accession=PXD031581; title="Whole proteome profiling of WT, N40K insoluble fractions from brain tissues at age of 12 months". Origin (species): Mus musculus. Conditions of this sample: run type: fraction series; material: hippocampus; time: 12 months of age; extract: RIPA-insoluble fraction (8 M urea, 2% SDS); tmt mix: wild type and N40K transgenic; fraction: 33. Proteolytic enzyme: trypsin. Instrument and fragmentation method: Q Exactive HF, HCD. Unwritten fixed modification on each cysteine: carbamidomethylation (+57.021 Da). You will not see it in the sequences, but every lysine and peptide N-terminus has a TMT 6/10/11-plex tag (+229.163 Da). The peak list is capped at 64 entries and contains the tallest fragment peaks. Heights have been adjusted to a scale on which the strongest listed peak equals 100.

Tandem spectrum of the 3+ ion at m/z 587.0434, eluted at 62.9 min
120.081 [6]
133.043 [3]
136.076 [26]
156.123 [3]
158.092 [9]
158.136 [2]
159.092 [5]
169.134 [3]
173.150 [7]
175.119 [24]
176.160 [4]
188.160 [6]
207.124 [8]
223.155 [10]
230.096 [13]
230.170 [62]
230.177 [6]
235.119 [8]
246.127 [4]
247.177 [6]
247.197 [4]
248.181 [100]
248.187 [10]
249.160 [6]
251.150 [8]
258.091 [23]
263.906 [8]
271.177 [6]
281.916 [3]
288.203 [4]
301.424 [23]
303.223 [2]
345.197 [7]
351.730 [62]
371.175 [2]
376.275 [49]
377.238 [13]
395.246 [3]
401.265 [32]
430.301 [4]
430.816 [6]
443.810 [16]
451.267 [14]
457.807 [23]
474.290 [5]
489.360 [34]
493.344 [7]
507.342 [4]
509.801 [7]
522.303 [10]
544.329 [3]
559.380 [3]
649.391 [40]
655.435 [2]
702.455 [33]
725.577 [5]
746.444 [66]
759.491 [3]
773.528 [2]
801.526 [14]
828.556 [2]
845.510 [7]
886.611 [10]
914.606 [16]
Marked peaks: 133.04 [immonium C(cam)] | 230.10 [int. PC-28] | 230.17 [whole tag] | 258.09 [int. PC] | 351.73 [b2^2] | 371.18 [int. PCL] | 376.28 [y1] | 401.27 [b3^2] | 457.81 [b4^2] | 489.36 [y2] | 507.34 [b5^2] | 649.39 [y3] | 702.46 [b2] | 746.44 [y4] | 773.53 [a3] | 801.53 [b3] | 845.51 [y5] | 886.61 [a4] | 914.61 [b4]
Interpretation: KDVLVPCLK [99%]
Error: +2.1 ppm; Matched intensity: 54%; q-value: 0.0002; Source protein: Next to BRCA1 gene 1 protein (Nbr1, P97432); Location: 428-436; Precursor neutral mass: 1758.108 Da; Order not fixed by the main ion series: K1-D2